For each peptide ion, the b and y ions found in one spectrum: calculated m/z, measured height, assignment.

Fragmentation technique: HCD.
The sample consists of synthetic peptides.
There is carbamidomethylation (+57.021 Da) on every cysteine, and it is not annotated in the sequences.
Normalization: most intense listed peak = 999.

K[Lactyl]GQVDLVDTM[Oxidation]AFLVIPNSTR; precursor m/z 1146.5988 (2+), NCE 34
{175.119, 774} "y1"
{258.145, 165} "b2"
{386.203, 193} "b3"
{477.242, 206} "y4"
{485.272, 692} "b4"
{588.284, 709} "b10++"
{600.299, 999} "b5"
{713.383, 621} "b6"
{812.451, 499} "b7"
{904.467, 521} "y16++"
{927.478, 442} "b8"
{1028.526, 226} "b9"

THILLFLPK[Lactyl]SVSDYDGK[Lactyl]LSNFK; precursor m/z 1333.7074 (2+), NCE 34
{147.113, 76} "y1"
{239.114, 872} "b2"
{294.181, 74} "y2"
{352.198, 999} "b3"
{465.282, 633} "b4"
{495.256, 126} "y4"
{578.366, 425} "b5"
{608.340, 104} "y5"
{725.434, 489} "b6"
{838.519, 160} "b7"
{865.478, 299} "y7"
{980.505, 55} "y8"
{1143.568, 146} "y9"
{1345.627, 112} "y11"
{1531.728, 51} "y13"
{1828.896, 254} "y15"

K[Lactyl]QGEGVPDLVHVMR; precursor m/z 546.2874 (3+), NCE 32
{175.119, 693} "y1"
{203.118, 6} "y3++"
{271.647, 491} "y4++"
{306.159, 102} "y2"
{321.181, 152} "y5++"
{329.182, 555} "b2"
{377.723, 104} "y6++"
{405.228, 146} "y3"
{483.763, 999} "y8++"
{515.246, 82} "b4"
{533.297, 45} "y9++"
{542.287, 680} "y4"
{561.808, 11} "y10++"
{572.267, 127} "b5"
{641.355, 174} "y5"
{654.840, 38} "y12++"
{671.336, 135} "b6"
{754.439, 187} "y6"
{869.466, 164} "y7"
{883.416, 96} "b8"
{966.519, 950} "y8"
{996.500, 36} "b9"
{1095.568, 7} "b10"
{1122.609, 20} "y10"
{1251.651, 4} "y11"

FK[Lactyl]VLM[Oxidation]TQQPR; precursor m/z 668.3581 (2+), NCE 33
{175.119, 56} "y1"
{272.172, 250} "y2"
{348.192, 999} "b2"
{388.690, 9} "y6++"
{400.230, 98} "y3"
{445.232, 10} "y7++"
{447.260, 347} "b3"
{528.289, 100} "y4"
{560.344, 43} "b4"
{594.824, 23} "y9++"
{629.337, 306} "y5"
{707.380, 10} "b5"
{776.372, 305} "y6"
{808.427, 25} "b6"
{889.456, 628} "y7"
{988.524, 716} "y8"
{1064.544, 7} "b8"
{1188.641, 35} "y9"

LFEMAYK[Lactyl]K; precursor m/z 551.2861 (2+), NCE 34
{147.113, 120} "y1"
{261.160, 523} "b2"
{291.168, 14} "y4++"
{347.229, 827} "y2"
{356.689, 9} "y5++"
{390.202, 162} "b3"
{510.292, 505} "y3"
{581.329, 536} "y4"
{712.370, 609} "y5"
{841.412, 999} "y6"
{988.481, 409} "y7"

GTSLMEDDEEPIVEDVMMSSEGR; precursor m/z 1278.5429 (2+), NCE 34
{175.119, 121} "y1"
{232.140, 198} "y2"
{246.108, 50} "b3"
{359.193, 111} "b4"
{361.183, 55} "y3"
{448.215, 82} "y4"
{490.233, 41} "b5"
{535.247, 262} "y5"
{619.276, 37} "b6"
{666.288, 185} "y6"
{797.328, 240} "y7"
{896.396, 301} "y8"
{1011.423, 212} "y9"
{1140.466, 289} "y10"
{1239.534, 252} "y11"
{1352.618, 46} "y12"
{1449.671, 999} "y13"
{1578.714, 159} "y14"
{1707.756, 81} "y15"
{1822.783, 44} "y16"
{1937.810, 74} "y17"

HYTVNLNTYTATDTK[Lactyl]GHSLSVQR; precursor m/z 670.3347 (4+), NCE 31
{175.119, 456} "y1"
{301.130, 371} "b2"
{303.178, 133} "y2"
{308.148, 37} "b5++"
{402.177, 180} "b3"
{402.246, 13} "y3"
{413.730, 233} "y7++"
{421.711, 37} "b7++"
{472.235, 320} "b8++"
{489.278, 386} "y4"
{501.246, 110} "b4"
{542.299, 133} "y9++"
{592.823, 393} "y10++"
{602.362, 108} "y5"
{604.291, 65} "b10++"
{612.974, 40} "y16+++"
{615.289, 699} "b5"
{618.295, 39} "b16+++"
{650.336, 482} "y11++"
{689.394, 431} "y6"
{690.333, 85} "b12++"
{700.860, 772} "y12++"
{728.373, 705} "b6"
{736.379, 717} "y13++"
{786.902, 999} "y14++"
{826.453, 262} "y7"
{842.416, 170} "b7"
{868.434, 409} "y15++"
{883.474, 549} "y8"
{918.958, 81} "y16++"
{943.463, 218} "b8"
{975.979, 69} "y17++"
{1083.591, 166} "y9"
{1095.527, 37} "b19++"
{1106.526, 58} "b9"
{1184.638, 54} "y10"
{1299.665, 54} "y11"
{1400.713, 52} "y12"

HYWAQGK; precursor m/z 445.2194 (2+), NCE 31
{147.113, 972} "y1"
{204.134, 718} "y2"
{295.158, 34} "y5++"
{301.130, 999} "b2"
{332.193, 269} "y3"
{372.167, 327} "b6++"
{403.230, 403} "y4"
{487.209, 93} "b3"
{558.246, 221} "b4"
{589.309, 634} "y5"
{686.305, 82} "b5"
{743.326, 73} "b6"
{752.373, 716} "y6"

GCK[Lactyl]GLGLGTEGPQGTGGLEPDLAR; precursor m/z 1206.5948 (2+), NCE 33
{175.119, 547} "y1"
{246.156, 117} "y2"
{359.240, 593} "y3"
{475.197, 193} "b4"
{571.320, 999} "y5"
{700.362, 284} "y6"
{758.387, 130} "b7"
{870.468, 220} "y8"
{927.489, 459} "y9"
{1028.537, 180} "y10"
{1085.559, 631} "y11"
{1310.670, 417} "y13"
{1367.691, 801} "y14"
{1496.734, 267} "y15"
{1597.782, 207} "y16"
{1654.803, 608} "y17"
{1712.827, 383} "b18"
{1824.909, 190} "y19"

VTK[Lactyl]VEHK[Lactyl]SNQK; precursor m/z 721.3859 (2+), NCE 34
{147.113, 445} "y1"
{201.123, 92} "b2"
{389.214, 189} "y3"
{401.239, 203} "b3"
{476.246, 819} "y4"
{483.766, 73} "b7++"
{527.282, 160} "b8++"
{621.328, 999} "y9++"
{629.350, 213} "b5"
{766.409, 162} "b6"
{966.525, 865} "b7"
{1053.557, 382} "b8"
{1241.648, 154} "y9"
{1295.659, 160} "b10"

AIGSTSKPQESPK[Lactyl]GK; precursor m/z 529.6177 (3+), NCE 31
{147.113, 805} "y1"
{185.128, 410} "b2"
{204.134, 125} "y2"
{242.150, 67} "b3"
{251.155, 33} "y4++"
{323.182, 92} "b7++"
{329.182, 27} "b4"
{359.193, 47} "y6++"
{430.230, 88} "b5"
{471.748, 99} "y8++"
{535.796, 35} "y9++"
{579.312, 99} "y10++"
{588.335, 131} "y5"
{592.301, 17} "b12++"
{629.836, 115} "y11++"
{645.357, 37} "b7"
{673.352, 90} "y12++"
{692.359, 16} "b13++"
{701.862, 999} "y13++"
{717.378, 38} "y6"
{758.404, 74} "y14++"
{845.436, 27} "y7"
{942.489, 445} "y8"
{1070.584, 16} "y9"